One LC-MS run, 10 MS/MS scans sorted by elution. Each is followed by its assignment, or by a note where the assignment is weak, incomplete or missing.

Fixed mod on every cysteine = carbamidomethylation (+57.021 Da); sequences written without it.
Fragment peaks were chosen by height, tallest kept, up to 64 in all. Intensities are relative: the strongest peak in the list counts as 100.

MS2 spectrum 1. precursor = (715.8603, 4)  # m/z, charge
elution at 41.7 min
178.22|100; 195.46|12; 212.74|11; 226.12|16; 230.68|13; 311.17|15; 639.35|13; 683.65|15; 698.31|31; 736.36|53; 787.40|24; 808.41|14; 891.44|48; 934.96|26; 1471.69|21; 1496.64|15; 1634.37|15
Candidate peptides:
- DKAPVQPQQSPAAAPGGTDEKPSGK[GG]ER (possible, 60%)
Fragment annotation: b2-H2O (226.12), b6-H2O^2+ (311.17), b6 (639.35), y13^2+ (736.36), y6 (787.40), y17^2+ (891.44), y18^2+ (934.96), y13 (1471.69)

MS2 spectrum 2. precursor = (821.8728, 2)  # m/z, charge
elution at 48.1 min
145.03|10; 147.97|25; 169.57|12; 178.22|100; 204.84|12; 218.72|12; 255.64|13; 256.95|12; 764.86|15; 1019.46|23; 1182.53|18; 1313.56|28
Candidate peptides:
- K[GG]SMYEEEINETR (probable, 90%)
Elemental formula: C67H107N19O27S
Theoretical neutral mass: 1641.7304 Da
Fragment annotation: y8 (1019.46), y9 (1182.53), y10 (1313.56)

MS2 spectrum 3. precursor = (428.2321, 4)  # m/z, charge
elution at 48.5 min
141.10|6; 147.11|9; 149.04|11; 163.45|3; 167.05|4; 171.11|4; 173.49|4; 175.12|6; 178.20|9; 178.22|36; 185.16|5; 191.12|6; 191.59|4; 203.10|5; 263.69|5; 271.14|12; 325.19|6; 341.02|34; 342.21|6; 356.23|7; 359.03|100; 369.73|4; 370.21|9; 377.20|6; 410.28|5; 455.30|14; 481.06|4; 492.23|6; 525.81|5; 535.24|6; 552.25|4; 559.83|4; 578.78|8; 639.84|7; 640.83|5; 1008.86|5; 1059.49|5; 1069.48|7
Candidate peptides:
- LK[GG]VVPTTDHIDTEK (probable, 90%)
Elemental formula: C74H124N20O26
Theoretical neutral mass: 1708.8996 Da
Fragment annotation: y1 (147.11), b2 (356.23), y3 (377.20), b3 (455.30), y4 (492.23), y10^2+ (578.78), y9 (1059.49)

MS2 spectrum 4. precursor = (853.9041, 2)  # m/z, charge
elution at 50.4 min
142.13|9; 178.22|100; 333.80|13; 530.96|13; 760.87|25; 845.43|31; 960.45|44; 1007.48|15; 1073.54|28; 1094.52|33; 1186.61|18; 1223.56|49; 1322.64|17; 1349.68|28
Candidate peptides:
- ADPTVESEEAFK[GG]NR (probable, 90%)
Elemental formula: C71H111N21O28
Theoretical neutral mass: 1705.7907 Da
Fragment annotation: y12^2+ (760.87), y7 (1007.48), y8 (1094.52), y9 (1223.56), y10 (1322.64)

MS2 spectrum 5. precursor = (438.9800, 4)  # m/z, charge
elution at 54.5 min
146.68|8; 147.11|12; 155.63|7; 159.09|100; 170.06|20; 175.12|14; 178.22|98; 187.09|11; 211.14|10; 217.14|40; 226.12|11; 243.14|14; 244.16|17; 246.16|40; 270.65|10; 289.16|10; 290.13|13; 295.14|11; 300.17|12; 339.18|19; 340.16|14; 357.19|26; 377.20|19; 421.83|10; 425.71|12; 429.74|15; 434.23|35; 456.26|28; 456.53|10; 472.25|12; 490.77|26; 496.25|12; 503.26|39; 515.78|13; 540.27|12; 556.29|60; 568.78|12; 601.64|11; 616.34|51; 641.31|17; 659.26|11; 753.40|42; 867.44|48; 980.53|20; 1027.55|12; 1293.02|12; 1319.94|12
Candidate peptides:
- K[GG]NVWMINHLQEAR (confident, 99%)
Elemental formula: C76H121N25O21S
Theoretical neutral mass: 1751.8890 Da
Fragment annotation: imm W (159.09), y1 (175.12), y2 (246.16), b2-H2O (339.18), b2-NH3 (340.16), b2 (357.19), y6^2+ (377.20), y7-NH3^2+ (425.71), y7^2+ (434.23), b3 (456.26), y8^2+ (490.77), y4 (503.26), y9^2+ (556.29), y5 (616.34), y6 (753.40), y7 (867.44), y8 (980.53)

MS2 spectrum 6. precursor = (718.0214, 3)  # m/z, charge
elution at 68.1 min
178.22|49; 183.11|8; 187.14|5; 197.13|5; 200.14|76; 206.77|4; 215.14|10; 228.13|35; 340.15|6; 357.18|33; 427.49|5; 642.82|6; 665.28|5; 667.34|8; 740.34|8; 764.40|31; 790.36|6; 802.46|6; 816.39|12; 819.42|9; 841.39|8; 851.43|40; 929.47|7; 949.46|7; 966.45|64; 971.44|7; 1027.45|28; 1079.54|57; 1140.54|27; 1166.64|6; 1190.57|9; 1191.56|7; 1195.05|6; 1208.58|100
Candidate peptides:
- AGSK[GG]PFNPVLGETYECIR (probable, 90%)
Elemental formula: C94H146N26O30S
Theoretical neutral mass: 2151.0419 Da
Fragment annotation: y5 (740.34), b7 (816.39), y6 (841.39), y8 (1027.45), y9 (1140.54)

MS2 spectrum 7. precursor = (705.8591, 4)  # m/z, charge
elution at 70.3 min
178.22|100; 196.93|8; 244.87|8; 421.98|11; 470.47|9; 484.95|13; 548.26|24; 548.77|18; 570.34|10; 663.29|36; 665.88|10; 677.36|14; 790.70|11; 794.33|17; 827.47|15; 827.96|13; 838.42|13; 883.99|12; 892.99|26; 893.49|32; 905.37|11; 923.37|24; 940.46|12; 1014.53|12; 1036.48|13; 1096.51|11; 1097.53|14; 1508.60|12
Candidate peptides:
- KLNVTEQEKIDK[GG]LMIEMDGTENK (possible, 40%)
- KLNVTEQEK[GG]IDKLMIEMDGTENK (unlikely, 25%)
- K[GG]LNVTEQEKIDKLMIEMDGTENK (unlikely, 20%)
Too few site-determining ions to place the modification firmly.
Fragment annotation for the first candidate: y5 (548.26), y6 (663.29), y7 (794.33), b13^2+ (827.47), b14-H2O^2+ (883.99), b14^2+ (892.99), b14^2+ isotope (893.49), y8-H2O (905.37), y8 (923.37), y9 (1036.48)

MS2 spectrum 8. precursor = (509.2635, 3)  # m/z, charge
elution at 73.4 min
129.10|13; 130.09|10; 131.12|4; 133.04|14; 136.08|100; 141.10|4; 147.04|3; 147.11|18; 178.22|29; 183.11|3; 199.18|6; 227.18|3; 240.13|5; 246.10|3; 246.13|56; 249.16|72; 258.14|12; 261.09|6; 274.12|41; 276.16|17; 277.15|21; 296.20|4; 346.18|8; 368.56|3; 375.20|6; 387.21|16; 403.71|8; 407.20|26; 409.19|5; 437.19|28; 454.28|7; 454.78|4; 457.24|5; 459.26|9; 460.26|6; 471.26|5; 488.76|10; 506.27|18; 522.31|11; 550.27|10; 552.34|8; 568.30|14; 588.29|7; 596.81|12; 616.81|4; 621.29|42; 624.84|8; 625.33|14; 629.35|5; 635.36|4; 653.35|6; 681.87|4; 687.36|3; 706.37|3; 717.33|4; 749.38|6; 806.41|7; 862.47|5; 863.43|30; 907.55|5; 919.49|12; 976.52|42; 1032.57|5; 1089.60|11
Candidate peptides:
- YLCILK[GG]DVMEK (confident, 99%)
Elemental formula: C67H112N16O20S2
Theoretical neutral mass: 1524.7680 Da
Fragment annotation: y1-H2O (129.10), y1-NH3 (130.09), imm C(cam) (133.04), imm Y (136.08), y1 (147.11), internal IL-CO (199.18), internal IL (227.18), internal LC-CO (246.13), a2 (249.16), y2-H2O (258.14), internal ME (261.09), internal LC (274.12), y2 (276.16), b2 (277.15), internal LCI (387.21), y3 (407.20), a3 (409.19), b3 (437.19), internal K[GG]DV (457.24), internal LK[GG]D (471.26), y7^2+ (488.76), y4 (506.27), b4 (550.27), b9-H2O^2+ (616.81), y5 (621.29), internal CILK[GG] (629.35), y10^2+ (681.87), y6 (863.43), y7 (976.52), y8 (1089.60)

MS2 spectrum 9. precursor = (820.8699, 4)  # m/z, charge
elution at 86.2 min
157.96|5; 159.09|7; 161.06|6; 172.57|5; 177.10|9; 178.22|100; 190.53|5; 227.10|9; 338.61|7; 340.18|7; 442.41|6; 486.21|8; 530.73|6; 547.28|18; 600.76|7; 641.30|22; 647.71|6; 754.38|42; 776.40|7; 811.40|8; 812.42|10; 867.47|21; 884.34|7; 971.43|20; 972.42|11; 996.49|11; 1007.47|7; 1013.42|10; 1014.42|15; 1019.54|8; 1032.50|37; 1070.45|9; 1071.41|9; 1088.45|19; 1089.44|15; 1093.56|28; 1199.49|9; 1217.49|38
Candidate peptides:
- GFSEEHNTWEPEK[GG]NLDCPELISEFMK (probable, 90%)
Elemental formula: C143H210N36O49S2
Theoretical neutral mass: 3279.4489 Da
Fragment annotation: imm W (159.09), a2 (177.10), internal EP (227.10), y9^2+ (547.28), y5 (641.30), y6 (754.38), internal PEK[GG]NLD (811.40), y7 (867.47), b8-H2O (884.34), y8 (996.49), b16^2+ (1014.42), y16^2+ (1032.50), b9-H2O (1070.45), b9-NH3 (1071.41), b9 (1088.45), y9 (1093.56), b10-H2O (1199.49), b10 (1217.49)

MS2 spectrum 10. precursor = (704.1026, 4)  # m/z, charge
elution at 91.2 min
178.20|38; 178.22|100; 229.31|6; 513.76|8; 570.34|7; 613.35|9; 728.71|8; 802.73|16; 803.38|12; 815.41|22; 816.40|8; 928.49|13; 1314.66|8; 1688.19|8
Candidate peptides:
- [Gln->pyro-Glu]-QLALK[GG]AFTHTAQYDEAISDYFRK (possible, 60%)
Fragment annotation: y4 (613.35), y13^2+ (803.38), y6 (815.41), y7 (928.49)

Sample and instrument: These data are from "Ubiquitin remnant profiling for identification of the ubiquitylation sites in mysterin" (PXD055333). The analysed material came from Homo sapiens. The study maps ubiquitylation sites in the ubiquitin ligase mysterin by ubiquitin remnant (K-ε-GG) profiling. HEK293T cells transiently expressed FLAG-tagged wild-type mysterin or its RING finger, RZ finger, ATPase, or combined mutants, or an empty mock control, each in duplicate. HEK293T lysates trypsin-digested; K-ε-GG ubiquitin remnant peptides enriched (PTMScan kit); EASY-nLC 1200 C18 120-min gradient; Orbitrap Fusion Lumos DDA, HCD 30%. The sample: strain: HEK293T; material: cells; genotype: mysterin wild type overexpression; extract: K-ε-GG ubiquitin remnant peptide enrichment. Digestion protease: trypsin. The instrument in this experiment was Orbitrap Fusion Lumos; ions were fragmented by HCD.